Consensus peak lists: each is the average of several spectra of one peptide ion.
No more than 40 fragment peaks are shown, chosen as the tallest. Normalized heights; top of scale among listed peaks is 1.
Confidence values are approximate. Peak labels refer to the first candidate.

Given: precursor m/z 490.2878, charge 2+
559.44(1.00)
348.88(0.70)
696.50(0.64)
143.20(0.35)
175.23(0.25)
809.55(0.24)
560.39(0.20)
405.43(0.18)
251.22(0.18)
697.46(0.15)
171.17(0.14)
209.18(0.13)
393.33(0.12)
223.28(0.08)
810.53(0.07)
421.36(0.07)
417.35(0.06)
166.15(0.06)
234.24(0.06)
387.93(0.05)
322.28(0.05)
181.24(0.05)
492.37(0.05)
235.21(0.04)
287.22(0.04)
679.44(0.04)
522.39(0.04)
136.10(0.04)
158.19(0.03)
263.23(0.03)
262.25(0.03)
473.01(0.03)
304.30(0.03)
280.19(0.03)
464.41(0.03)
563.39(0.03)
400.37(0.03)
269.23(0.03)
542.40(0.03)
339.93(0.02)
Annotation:
a2	143.20
y1-NH3	158.19
b2	171.17
y1	175.23
y2-NH3	287.22
y2	304.30
y6++	348.88
a4	393.33
y3-NH3	400.37
y7++	405.43
y3	417.35
b4	421.36
a5	464.41
b5	492.37
y5-NH3	542.40
y5	559.44
y5 M+1	560.39
b6	563.39
y6-NH3	679.44
y6	696.50
y6 M+1	697.46
y7	809.55
y7 M+1	810.53
Rank 1: GILHAALER, probability 99%
Chemical formula: C43H74N14O12 | Monoisotopic mass: 978.5611 Da

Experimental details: The sample was prepared from Zea mays. Fragmentation mode: HCD. Expect fragment mass errors of up to 0.5 m/z.